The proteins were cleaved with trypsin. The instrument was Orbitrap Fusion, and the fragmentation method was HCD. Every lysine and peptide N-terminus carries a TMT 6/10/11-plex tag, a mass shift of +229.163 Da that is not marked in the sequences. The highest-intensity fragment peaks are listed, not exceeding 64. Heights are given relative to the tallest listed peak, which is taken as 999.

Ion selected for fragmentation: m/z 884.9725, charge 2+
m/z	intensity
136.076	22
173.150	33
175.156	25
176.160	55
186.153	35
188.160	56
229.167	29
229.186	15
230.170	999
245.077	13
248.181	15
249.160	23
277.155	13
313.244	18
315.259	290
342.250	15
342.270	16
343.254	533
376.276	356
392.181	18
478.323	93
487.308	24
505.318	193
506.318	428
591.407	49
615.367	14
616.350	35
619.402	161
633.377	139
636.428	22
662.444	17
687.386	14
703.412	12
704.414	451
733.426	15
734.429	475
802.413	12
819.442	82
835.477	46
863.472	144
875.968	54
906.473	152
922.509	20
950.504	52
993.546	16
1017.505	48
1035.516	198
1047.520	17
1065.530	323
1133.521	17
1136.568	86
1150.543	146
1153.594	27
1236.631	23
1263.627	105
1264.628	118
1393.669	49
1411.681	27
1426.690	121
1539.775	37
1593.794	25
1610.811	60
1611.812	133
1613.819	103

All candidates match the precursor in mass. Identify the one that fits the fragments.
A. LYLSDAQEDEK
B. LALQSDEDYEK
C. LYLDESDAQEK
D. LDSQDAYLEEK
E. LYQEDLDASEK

Chosen: C (LYLDESDAQEK). Matched b and y ions: 10 for A, 6 for B, 20 for C, 6 for D and 8 for E.

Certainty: confident
Assignments: [(376.28, "y1"), (505.32, "y2"), (633.38, "y3"), (704.41, "y4"), (819.44, "y5"), (906.47, "y6"), (1035.52, "y7"), (1150.54, "y8"), (1263.63, "y9"), (1426.69, "y10"), (343.25, "b1"), (506.32, "b2"), (619.40, "b3"), (734.43, "b4"), (863.47, "b5"), (950.50, "b6"), (1065.53, "b7"), (1136.57, "b8"), (1264.63, "b9"), (1393.67, "b10"), (487.31, "y2-H2O"), (615.37, "y3-H2O"), (616.35, "y3-NH3"), (687.39, "y4-NH3"), (802.41, "y5-NH3"), (1017.51, "y7-H2O"), (1133.52, "y8-NH3"), (1047.52, "b7-H2O"), (315.26, "a1"), (478.32, "a2"), (591.41, "a3"), (835.48, "a5"), (922.51, "a6"), (1236.63, "a9"), (875.97, "prec-H2O 2+"), (245.08, "int(DE)"), (249.16, "int(YL-CO)"), (277.16, "int(YL)"), (392.18, "int(YLD)"), (136.08, "immonium Y"), (230.17, "tag ion")]